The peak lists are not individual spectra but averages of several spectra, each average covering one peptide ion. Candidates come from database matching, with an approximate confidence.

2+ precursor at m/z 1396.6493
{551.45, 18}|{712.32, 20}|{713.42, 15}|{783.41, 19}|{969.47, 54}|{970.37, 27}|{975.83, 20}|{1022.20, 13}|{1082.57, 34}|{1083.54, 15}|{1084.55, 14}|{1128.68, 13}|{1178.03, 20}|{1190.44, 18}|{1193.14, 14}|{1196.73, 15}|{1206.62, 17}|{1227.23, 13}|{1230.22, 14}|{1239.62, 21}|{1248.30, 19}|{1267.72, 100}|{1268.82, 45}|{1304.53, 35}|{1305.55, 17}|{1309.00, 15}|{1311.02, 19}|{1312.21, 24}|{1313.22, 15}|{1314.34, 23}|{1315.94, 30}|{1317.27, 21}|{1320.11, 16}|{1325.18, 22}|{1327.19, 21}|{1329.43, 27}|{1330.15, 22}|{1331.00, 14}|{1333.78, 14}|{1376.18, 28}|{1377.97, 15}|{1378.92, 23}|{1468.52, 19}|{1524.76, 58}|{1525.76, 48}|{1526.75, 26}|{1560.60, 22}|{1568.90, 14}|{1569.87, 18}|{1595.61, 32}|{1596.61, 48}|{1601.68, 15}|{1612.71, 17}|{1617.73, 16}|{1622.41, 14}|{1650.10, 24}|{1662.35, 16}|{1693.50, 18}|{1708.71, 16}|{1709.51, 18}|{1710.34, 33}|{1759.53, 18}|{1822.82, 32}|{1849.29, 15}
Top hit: [Dimethyl]-DLGLTLAADALNAGYN[Deamidated]SDEEVY[Phospho]AAAK[Dimethyl] [80%]; or [Dimethyl]-DLGLTLAADALNAGYN[Deamidated]S[Phospho]DEEVYAAAK[Dimethyl] [10%]
The peaks do not settle the modification site.
Species: Arabidopsis thaliana
Ion assignments for the leading candidate: 712.32 b7 or y6-H2O | 783.41 b8 | 969.47 b10 | 970.37 b10 iso1 | 1082.57 b11 | 1083.54 b11 iso1 | 1190.44 y10 | 1196.73 b12 | 1267.72 b13 | 1268.82 b13 iso1 | 1325.18 y25 2+ | 1468.52 y12 | 1596.61 y14 | 1710.34 y15

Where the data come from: The biological material was derived from Arabidopsis thaliana. Fragmentation was done with CID. MS2 resolution: low (0.5 m/z tolerance).